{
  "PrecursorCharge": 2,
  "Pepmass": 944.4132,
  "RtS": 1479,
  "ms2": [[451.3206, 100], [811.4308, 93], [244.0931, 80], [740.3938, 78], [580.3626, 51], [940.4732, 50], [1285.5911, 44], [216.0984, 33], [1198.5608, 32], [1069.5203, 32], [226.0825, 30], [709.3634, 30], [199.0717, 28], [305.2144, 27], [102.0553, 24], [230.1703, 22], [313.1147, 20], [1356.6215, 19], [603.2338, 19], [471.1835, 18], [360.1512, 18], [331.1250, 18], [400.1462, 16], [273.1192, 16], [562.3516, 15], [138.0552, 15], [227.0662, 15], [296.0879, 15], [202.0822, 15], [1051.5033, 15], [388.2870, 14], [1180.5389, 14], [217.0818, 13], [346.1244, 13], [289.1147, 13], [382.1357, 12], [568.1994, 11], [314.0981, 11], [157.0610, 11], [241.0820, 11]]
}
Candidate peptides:
* NESSNASEEEAC[Carbamidomethyl]EK[TMTpro] (0.99)
PTMs: carbamidomethylation on C12 and a TMTpro tag on K14; Formula: C67[13C]7H119N19[15N]2O34S; Monoisotopic mass: 1886.8125 Da; Precursor mass error: -0.3 ppm; Matched intensity: 86%; Bond coverage: 11 of 13; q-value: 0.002; Order not fixed by the main ion series: N1-E2, S4-N5
Peak assignments:
102.06 imm E
199.07 int. ES-H2O
202.08 int. SN
216.10 a2
217.08 int. ES
226.08 b2-H2O
227.07 b2-NH3
244.09 b2
273.12 int. SNA
289.11 int. SSN
305.21 tag ion
313.11 b3-H2O
314.10 b3-NH3
331.13 b3
346.12 int. SEE
360.15 int. SSNA
400.15 b4-H2O
451.32 y1
562.35 y2-H2O
580.36 y2
603.23 b6
740.39 y3
811.43 y4
940.47 y5
1051.50 y6-H2O
1069.52 y6
1180.54 y7-H2O
1198.56 y7
1285.59 y8
1356.62 y9

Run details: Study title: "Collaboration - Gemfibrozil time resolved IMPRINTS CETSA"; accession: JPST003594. The analysed material came from Homo sapiens. Recorded for this sample: strain: PC3; fraction: 8. The digestion used trypsin. MS instrument: Q Exactive | fragmentation: HCD.